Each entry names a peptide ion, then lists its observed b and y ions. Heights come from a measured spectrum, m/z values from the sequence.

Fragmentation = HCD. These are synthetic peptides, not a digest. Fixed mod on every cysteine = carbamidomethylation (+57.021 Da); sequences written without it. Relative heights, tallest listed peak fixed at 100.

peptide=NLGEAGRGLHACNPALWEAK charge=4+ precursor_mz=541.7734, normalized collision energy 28
[147.113,9] y1 / [218.150,12] y2 / [228.134,11] b2
[323.682,2] y5 2+ / [347.193,3] y3 / [407.727,11] y7 2+
[533.272,39] y4 / [541.612,28] y14 3+ / [584.298,7] y16 3+
[618.799,2] b12 2+ / [627.313,8] y17 3+ / [646.320,100] y18 3+
[675.820,26] b13 2+ / [684.014,17] y19 3+ / [698.358,10] b7
[717.393,7] y6 / [759.865,3] b15 2+ / [814.446,14] y7
[1088.519,2] y9

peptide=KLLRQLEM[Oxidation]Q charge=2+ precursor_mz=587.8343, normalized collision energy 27
[147.076,55] y1 / [242.186,12] b2 / [294.112,60] y2
[355.270,6] b3 / [423.154,10] y3 / [441.282,16] b7 2+
[511.371,14] b4 / [514.800,100] b8 2+ / [536.238,4] y4
[639.430,8] b5 / [664.297,5] y5 / [752.514,32] b6
[820.398,15] y6 / [881.557,65] b7 / [933.482,38] y7
[1028.592,28] b8 / [1046.566,33] y8

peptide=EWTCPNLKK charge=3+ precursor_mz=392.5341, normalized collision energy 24
[147.113,11] y1 / [194.650,1] y3 2+ / [275.208,5] y2
[300.197,52] y5 2+ / [316.129,1] b2 / [380.213,71] y6 2+
[388.292,5] y3 / [430.737,77] y7 2+ / [502.335,7] y4
[523.776,6] y8 2+ / [599.388,100] y5 / [759.418,4] y6
[860.466,1] y7

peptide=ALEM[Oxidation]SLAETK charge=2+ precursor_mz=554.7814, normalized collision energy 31
[147.113,12] y1 / [185.128,73] b2 / [248.160,53] y2
[314.171,16] b3 / [377.203,24] y3 / [398.199,5] y7 2+
[448.240,63] y4 / [461.206,4] b4 / [462.721,9] y8 2+
[519.263,12] y9 2+ / [548.238,7] b5 / [561.324,21] y5
[648.356,75] y6 / [661.323,2] b6 / [795.392,65] y7
[924.434,100] y8 / [1037.518,3] y9

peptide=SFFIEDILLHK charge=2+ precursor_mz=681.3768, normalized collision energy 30
[147.113,22] y1 / [235.108,100] b2 / [284.172,38] y2
[382.176,90] b3 / [397.256,19] y3 / [434.250,3] y7 2+
[490.792,11] y8 2+ / [495.260,11] b4 / [510.340,18] y4
[564.327,76] y9 2+ / [623.424,14] y5 / [624.303,2] b5
[637.861,10] y10 2+ / [738.451,29] y6 / [867.493,96] y7
[965.498,6] b8 / [980.578,56] y8 / [1127.646,49] y9
[1215.641,4] b10

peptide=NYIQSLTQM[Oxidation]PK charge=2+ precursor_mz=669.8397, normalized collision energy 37
[147.113,9] y1 / [244.166,53] y2 / [278.114,100] b2
[310.657,1] y5 2+ / [367.199,2] y6 2+ / [391.198,96] b3
[391.201,96] y3 / [519.256,13] b4 / [519.260,13] y4
[606.288,4] b5 / [620.307,32] y5 / [719.372,1] b6
[733.391,14] y6 / [820.420,39] b7 / [820.423,39] y7
[948.479,18] b8 / [948.482,18] y8 / [1061.566,10] y9

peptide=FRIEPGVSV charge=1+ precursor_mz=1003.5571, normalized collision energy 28
[304.177,8] b2 / [417.261,7] b3 / [458.261,63] y5
[546.303,100] b4 / [587.304,5] y6 / [700.378,5] b6
[700.388,5] y7 / [799.446,5] b7 / [886.478,12] b8